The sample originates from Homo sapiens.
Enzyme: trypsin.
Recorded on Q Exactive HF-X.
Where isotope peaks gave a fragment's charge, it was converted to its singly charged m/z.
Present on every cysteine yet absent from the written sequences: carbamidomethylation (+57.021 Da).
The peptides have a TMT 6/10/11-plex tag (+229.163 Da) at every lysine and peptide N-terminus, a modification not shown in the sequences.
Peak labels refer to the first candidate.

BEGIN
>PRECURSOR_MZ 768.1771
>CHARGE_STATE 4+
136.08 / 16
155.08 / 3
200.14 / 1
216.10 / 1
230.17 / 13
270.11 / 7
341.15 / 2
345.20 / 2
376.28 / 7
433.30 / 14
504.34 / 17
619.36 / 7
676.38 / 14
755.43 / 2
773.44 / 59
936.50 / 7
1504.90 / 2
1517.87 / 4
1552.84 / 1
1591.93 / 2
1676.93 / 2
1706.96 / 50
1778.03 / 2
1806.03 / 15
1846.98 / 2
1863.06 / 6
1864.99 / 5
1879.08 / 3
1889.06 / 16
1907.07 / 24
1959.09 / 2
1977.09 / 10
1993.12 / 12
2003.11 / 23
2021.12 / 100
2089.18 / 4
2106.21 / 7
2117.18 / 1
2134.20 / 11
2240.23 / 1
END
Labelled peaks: 136.08 is immonium Y | 155.08 is internal-PG | 216.10 is internal-TN | 230.17 is intact tag | 270.11 is internal-PGD | 341.15 is internal-PGDA | 345.20 is b1 | 376.28 is y1 | 433.30 is y2 | 504.34 is y3 | 619.36 is y4 | 676.38 is y5 | 755.43 is y6-H2O | 773.44 is y6 | 936.50 is y7 | 1504.90 is b8 | 1591.93 is b9 | 1706.96 is b10 | 1778.03 is a11 | 1806.03 is b11 | 1879.08 is a12 | 1889.06 is b12-H2O | 1907.07 is b12 | 1993.12 is a13 | 2003.11 is b13-H2O | 2021.12 is b13 | 2106.21 is a14 | 2117.18 is b14-NH3 | 2134.20 is b14
Ranked matches:
* DEGKKTSASDVTNIYPGDAGK	99%
Molecular formula: C122[13C]16H225N29[15N]4O44
From protein: Rab3 GTPase-activating protein catalytic subunit (RAB3GAP1, Q15042)
Protein positions: 531-551
Taxon: Homo sapiens
Residues whose order the peaks leave open: E2-A8